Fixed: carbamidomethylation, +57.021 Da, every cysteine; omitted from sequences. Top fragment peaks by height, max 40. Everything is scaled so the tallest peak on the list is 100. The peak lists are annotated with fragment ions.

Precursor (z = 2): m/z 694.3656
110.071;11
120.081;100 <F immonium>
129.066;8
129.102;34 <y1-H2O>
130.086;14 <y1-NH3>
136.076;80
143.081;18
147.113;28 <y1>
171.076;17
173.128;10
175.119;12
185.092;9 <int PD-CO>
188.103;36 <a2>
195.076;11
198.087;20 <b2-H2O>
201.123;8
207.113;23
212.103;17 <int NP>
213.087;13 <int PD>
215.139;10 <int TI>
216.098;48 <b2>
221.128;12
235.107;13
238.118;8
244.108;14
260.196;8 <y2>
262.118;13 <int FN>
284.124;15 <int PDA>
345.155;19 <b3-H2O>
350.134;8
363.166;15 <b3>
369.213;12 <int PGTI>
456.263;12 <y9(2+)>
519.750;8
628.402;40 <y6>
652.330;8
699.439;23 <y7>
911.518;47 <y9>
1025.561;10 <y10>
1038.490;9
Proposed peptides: {"NTFNPDAPGTIIK": 0.99}
Precursor mass error: +1.7 ppm; Intensity explained: 66%; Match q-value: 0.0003; Precursor neutral mass: 1386.717 Da

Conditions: The enzyme used for digestion was trypsin. Run on Q Exactive, fragmented with HCD.